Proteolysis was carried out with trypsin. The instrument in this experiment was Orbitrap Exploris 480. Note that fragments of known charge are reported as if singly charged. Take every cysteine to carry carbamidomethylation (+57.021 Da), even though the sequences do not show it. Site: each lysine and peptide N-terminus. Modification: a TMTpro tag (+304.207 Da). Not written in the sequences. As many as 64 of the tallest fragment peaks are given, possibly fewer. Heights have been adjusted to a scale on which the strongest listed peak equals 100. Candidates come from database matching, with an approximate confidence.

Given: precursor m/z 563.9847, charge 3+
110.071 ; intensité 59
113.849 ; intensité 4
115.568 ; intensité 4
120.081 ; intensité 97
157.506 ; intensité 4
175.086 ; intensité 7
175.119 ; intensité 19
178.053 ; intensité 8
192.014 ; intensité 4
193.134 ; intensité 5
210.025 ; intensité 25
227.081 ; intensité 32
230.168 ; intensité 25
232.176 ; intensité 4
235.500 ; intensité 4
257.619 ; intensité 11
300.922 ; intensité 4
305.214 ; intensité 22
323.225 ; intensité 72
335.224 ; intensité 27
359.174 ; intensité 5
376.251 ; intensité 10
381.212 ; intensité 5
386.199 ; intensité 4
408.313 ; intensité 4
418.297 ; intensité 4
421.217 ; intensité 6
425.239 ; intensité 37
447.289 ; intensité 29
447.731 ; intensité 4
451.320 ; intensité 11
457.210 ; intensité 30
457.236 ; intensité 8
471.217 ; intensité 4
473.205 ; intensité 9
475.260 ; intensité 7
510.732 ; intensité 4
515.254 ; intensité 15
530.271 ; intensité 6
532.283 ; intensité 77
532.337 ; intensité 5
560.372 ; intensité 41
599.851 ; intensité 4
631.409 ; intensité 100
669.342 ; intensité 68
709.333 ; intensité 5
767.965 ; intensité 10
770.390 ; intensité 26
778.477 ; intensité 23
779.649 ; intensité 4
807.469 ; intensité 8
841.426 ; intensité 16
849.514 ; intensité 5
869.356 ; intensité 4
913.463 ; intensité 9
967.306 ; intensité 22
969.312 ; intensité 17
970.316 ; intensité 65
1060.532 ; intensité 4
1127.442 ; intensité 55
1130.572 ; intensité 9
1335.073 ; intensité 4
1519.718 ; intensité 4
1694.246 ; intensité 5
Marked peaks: [(175.12, "y1 +R"), (475.26, "y5"), (532.28, "y6 +G"), (669.34, "y7 +H"), (770.39, "y8 +T"), (841.43, "y9 +A"), (421.22, "y9++"), (530.27, "y11++ +FA"), (1130.57, "y12 +A"), (376.25, "b1 +A"), (447.29, "b2 +A"), (560.37, "b3 +L"), (631.41, "b4 +A"), (778.48, "b5 +F"), (849.51, "b6 +A"), (515.25, "y6-NH3"), (447.73, "y10-H2O++"), (110.07, "H immonium"), (120.08, "F immonium"), (305.21, "whole tag")]
Top hit: AALAFAATHGGATAR
Conf.: confident
Modifications: only the fixed ones
Formula: C68[13C]7H121N21[15N]2O21
Calculated mass: 1688.9283 Da
Precursor mass error: +2.4 ppm
Cleavages seen: 11 of 14
Residues the ladder does not order: G11-A14